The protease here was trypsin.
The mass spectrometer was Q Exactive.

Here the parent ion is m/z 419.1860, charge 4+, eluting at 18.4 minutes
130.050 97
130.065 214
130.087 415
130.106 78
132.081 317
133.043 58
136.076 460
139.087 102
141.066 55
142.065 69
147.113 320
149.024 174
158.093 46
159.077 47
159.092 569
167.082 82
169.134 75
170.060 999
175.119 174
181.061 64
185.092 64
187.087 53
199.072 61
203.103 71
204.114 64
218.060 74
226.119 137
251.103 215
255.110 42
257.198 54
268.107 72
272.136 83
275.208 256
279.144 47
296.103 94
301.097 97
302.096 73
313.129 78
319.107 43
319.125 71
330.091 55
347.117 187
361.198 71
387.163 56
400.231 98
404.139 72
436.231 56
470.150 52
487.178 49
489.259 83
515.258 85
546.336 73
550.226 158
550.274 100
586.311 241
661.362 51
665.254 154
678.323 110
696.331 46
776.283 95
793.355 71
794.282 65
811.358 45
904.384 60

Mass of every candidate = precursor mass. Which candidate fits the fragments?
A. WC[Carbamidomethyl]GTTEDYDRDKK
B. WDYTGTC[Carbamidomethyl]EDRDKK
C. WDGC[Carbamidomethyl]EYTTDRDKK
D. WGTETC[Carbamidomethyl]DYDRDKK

The answer is A. Matched fragment ions of the b and y series: 6 for A, 4 for B, 4 for C and 4 for D.

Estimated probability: 99%
Fragment assignments: 147.113 y1, 275.208 y2, 546.336 y4, 661.362 y5, 347.117 b2, 404.139 b3, 130.087 y1-NH3, 257.198 y2-H2O, 487.178 b4-H2O, 319.125 a2, 301.097 int C[Carbamidomethyl]GT-H2O, 319.107 int C[Carbamidomethyl]GT, 387.163 int DRD, 400.231 int RDK, 515.258 int DRDK, 550.226 int DYDR, 133.043 C(cam) immonium, 136.076 Y immonium, 159.092 W immonium